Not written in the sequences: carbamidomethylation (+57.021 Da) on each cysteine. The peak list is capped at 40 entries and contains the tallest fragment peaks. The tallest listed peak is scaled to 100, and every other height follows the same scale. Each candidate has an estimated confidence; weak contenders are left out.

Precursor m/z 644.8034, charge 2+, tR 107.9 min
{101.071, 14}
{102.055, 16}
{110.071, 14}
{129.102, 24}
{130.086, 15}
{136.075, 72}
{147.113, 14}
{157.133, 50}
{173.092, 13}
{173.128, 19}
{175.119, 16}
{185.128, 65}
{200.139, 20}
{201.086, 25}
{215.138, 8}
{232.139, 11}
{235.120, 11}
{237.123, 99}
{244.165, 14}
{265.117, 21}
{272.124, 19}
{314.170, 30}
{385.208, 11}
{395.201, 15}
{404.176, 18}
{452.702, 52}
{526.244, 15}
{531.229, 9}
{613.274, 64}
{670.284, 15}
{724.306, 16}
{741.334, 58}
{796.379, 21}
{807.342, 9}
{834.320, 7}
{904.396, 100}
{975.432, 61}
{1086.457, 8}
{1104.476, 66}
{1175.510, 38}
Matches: {"IAEAYQSMYGR": "very high"}
PTMs: none
Theoretical neutral mass: 1287.5918 Da
Precursor error: +0.4 ppm
Intensity explained: 71%
Bond coverage: 10 of 10
Source protein: Annexin A10 (ANXA10, Q9UJ72)
Observed mass: 1287.592 Da
Residues whose order the peaks leave open: none
Matched peaks:
{101.071, 14} <immonium Q>
{102.055, 16} <immonium E>
{110.071, 14} <none>
{129.102, 24} <none>
{130.086, 15} <none>
{136.075, 72} <immonium Y>
{147.113, 14} <none>
{157.133, 50} <a2>
{173.092, 13} <internal AE-CO>
{173.128, 19} <none>
{175.119, 16} <y1>
{185.128, 65} <b2>
{200.139, 20} <none>
{201.086, 25} <internal AE>
{215.138, 8} <none>
{232.139, 11} <y2>
{235.120, 11} <none>
{237.123, 99} <none>
{244.165, 14} <none>
{265.117, 21} <none>
{272.124, 19} <internal AEA>
{314.170, 30} <b3>
{385.208, 11} <b4>
{395.201, 15} <y3>
{404.176, 18} <none>
{452.702, 52} <y7(2+)>
{526.244, 15} <y4>
{531.229, 9} <none>
{613.274, 64} <y5>
{670.284, 15} <none>
{724.306, 16} <y6-NH3>
{741.334, 58} <y6>
{796.379, 21} <none>
{807.342, 9} <none>
{834.320, 7} <none>
{904.396, 100} <y7>
{975.432, 61} <y8>
{1086.457, 8} <y9-H2O>
{1104.476, 66} <y9>
{1175.510, 38} <y10>

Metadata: Derived from Homo sapiens. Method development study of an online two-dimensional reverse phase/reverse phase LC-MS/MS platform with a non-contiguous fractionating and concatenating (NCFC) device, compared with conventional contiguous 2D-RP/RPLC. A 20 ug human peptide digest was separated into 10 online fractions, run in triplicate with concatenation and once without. Conditions of this sample: fraction: 06. Fragmentation by HCD.